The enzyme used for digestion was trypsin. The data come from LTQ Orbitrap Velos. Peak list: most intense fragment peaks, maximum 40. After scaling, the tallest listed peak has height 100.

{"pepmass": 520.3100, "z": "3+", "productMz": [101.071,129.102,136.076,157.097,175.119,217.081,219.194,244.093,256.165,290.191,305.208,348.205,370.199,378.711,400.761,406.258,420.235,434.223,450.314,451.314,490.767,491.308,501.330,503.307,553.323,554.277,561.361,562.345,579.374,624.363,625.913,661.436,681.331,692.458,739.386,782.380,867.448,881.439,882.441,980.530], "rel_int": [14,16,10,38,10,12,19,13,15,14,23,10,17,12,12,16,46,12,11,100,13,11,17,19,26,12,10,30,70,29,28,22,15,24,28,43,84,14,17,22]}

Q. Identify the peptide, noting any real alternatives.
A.
#1 [iTRAQ8plex]-TFADQLQK[iTRAQ8plex] (confident, 99%)

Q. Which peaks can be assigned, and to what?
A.
451.31,y1
867.45,b5
579.37,y2
562.35,y2-NH3
624.36,b3
739.39,b4
553.32,b2
692.46,y3
980.53,b6
406.26,b1
101.07,imm Q
290.19,y2^2
244.09,int. DQ
561.36,y2-H2O

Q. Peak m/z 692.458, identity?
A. That peak, m/z 692.458, is y3: the last 3 residues (LQK), charge 1+.

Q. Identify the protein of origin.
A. Uncharacterized protein (PTTT1_LOCUS37018, A0A8J9TSZ6), residues 250 to 257.

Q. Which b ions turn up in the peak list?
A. b1, b2, b3, b4, b5 and b6.

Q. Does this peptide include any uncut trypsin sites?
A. No.